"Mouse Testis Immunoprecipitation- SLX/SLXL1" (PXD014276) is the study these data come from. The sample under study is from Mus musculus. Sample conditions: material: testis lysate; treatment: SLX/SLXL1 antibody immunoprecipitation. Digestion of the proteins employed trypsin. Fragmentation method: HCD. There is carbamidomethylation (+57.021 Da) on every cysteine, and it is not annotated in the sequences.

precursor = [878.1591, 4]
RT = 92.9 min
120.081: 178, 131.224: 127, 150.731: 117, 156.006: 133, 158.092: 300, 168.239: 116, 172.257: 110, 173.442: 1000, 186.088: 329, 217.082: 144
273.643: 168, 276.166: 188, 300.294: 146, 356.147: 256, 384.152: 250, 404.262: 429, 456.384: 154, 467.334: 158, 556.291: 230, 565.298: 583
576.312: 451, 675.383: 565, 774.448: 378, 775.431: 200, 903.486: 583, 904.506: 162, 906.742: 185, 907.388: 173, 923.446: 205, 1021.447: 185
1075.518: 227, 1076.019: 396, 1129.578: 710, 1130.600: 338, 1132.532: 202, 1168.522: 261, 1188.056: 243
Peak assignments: {"404.262": "y3", "576.312": "y5", "675.383": "y6", "774.448": "y7", "903.486": "y8", "1129.578": "y10", "565.298": "y10 2+", "1075.518": "y20 2+", "1132.532": "y21 2+", "186.088": "b2", "556.291": "y10-H2O 2+", "1188.056": "y22-NH3 2+", "384.152": "b4-H2O", "158.092": "a2", "217.082": "int SE", "356.147": "int PEE", "1076.019": "y20 2+ isotope"}
Peptide candidates:
- NASELDLM[Oxidation]EVQNPVTHDDGNANPEEVVGDTRK: 90%
Matched intensity: 59%
Cleavages seen: 9 of 31
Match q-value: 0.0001
Measured neutral mass: 3508.607 Da
Order taken from the database: N1-A2, S3-Q11, P13-N22, P23-E24, G28-D29, T30-K32